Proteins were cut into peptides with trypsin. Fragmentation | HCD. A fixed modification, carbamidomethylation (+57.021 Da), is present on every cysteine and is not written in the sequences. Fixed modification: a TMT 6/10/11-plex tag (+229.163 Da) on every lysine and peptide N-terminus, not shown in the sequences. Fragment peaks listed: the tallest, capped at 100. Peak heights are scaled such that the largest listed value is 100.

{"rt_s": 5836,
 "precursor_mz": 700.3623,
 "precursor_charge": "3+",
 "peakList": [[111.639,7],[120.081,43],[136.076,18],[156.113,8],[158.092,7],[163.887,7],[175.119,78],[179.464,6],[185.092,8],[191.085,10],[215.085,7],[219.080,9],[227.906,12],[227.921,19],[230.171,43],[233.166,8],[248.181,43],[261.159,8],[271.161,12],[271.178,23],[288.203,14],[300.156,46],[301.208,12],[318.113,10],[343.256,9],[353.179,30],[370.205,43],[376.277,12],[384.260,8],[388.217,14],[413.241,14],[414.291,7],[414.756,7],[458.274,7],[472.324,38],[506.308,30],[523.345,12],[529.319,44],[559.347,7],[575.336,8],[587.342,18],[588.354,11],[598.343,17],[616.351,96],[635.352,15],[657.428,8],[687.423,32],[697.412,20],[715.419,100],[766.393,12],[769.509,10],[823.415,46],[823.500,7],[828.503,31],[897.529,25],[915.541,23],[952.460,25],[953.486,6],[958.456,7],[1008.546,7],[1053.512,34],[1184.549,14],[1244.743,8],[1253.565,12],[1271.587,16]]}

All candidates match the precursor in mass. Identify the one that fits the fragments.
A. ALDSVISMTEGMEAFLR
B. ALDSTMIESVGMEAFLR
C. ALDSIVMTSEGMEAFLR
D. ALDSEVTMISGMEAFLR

The answer is ALDSVISMTEGMEAFLR, option A. b and y ions matched: 17 for A, 10 for B, 13 for C and 10 for D.

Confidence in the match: very high
Assigned peaks: imm(F) (120.08), y1-NH3 (158.09), y1 (175.12), internal SM-CO (191.09), internal SM (219.08), cleaved tag (230.17), internal FL-CO (233.17), internal FL (261.16), y2-NH3 (271.18), y2 (288.20), b1 (301.21), internal EGM (318.11), b2 (414.29), y4 (506.31), b3 (529.32), a4 (588.35), b4-H2O (598.34), b4 (616.35), y5 (635.35), a5 (687.42), b5-H2O (697.41), b5 (715.42), y6 (766.39), y7 (823.42), b6 (828.50), b7-H2O (897.53), b7 (915.54), y8 (952.46), y9 (1053.51), y10 (1184.55), y11-H2O (1253.57), y11 (1271.59)